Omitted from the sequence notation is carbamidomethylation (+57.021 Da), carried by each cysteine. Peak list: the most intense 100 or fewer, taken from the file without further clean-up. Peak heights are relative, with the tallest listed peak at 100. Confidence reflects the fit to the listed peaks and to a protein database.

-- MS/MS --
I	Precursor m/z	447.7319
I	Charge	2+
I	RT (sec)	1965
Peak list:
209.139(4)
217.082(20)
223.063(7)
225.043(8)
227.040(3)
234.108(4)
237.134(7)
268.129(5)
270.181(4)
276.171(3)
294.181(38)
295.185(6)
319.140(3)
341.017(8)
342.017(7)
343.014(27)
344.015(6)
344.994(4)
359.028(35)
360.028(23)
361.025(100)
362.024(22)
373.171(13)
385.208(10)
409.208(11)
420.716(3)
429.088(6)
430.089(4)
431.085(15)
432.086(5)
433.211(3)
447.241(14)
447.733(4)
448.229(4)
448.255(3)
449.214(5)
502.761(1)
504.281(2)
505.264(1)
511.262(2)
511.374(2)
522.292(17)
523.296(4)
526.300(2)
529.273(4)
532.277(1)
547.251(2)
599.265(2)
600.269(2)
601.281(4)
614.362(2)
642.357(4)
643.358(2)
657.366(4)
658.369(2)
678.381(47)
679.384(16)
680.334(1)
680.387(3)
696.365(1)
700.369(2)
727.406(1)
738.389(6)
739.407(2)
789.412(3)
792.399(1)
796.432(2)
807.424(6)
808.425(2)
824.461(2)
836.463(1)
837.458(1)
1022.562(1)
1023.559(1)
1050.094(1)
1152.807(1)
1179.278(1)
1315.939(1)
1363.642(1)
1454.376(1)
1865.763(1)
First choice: SEK(+27.99)LDFK
Confidence: highly likely
PTMs: formylation on K3; Formula: C40H63N9O14; Calculated mass: 893.4494 Da; Explained intensity: 35%; Cleavages seen: 5 of 6; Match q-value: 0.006; From protein: Microtubule-associated protein tau (MAPT, P10636); Taxon: Homo sapiens; Measured neutral mass: 893.449 Da; Order not shown by the fragments: F6-K7
Ions assigned: 294.18 y_2, 409.21 y_3, 522.29 y_4, 678.38 y_5, 807.42 y_6, 217.08 b_2, 373.17 b_3, 601.28 b_5, 276.17 y_2-H2O, 504.28 y_4-H2O, 505.26 y_4-NH3, 789.41 y_6-H2O, 447.73 precursor 2+, 385.21 K(+27.99)LD internal, 532.28 K(+27.99)LDF internal, 295.19 y_2 isotope, 523.30 y_4 isotope, 679.38 y_5 isotope, 680.39 y_5 2nd isotope, 808.43 y_6 isotope

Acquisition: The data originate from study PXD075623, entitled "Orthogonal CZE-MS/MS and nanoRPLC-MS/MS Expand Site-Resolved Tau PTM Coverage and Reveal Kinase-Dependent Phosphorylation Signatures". The biological material was derived from Homo sapiens. Sample details: material: recombinant tau protein; treatment: GSK3β in vitro phosphorylation; tau isoform: 2N4R. The digesting enzyme was trypsin. Instrument: Orbitrap Exploris 480 (fragmentation by HCD).